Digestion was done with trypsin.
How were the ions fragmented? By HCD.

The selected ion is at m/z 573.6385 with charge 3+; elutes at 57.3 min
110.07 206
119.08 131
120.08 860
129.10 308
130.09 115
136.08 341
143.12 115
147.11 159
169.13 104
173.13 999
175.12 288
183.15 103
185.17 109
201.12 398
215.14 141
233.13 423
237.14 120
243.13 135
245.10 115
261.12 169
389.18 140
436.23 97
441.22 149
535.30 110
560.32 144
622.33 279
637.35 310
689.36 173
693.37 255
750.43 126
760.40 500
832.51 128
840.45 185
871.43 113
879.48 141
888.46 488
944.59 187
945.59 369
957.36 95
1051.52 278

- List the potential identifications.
  HVFGPVLEFASVNFR
Match probability: 99%
Next best: nothing close

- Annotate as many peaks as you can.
  175.12 (y(1)); 436.23 (y(3)); 535.30 (y(4)); 622.33 (y(5)); 693.37 (y(6)); 840.45 (y(7)); 237.14 (b(2)); 637.35 (b(6)); 750.43 (b(7)); 879.48 (b(8)); 110.07 (imm H); 120.08 (imm F)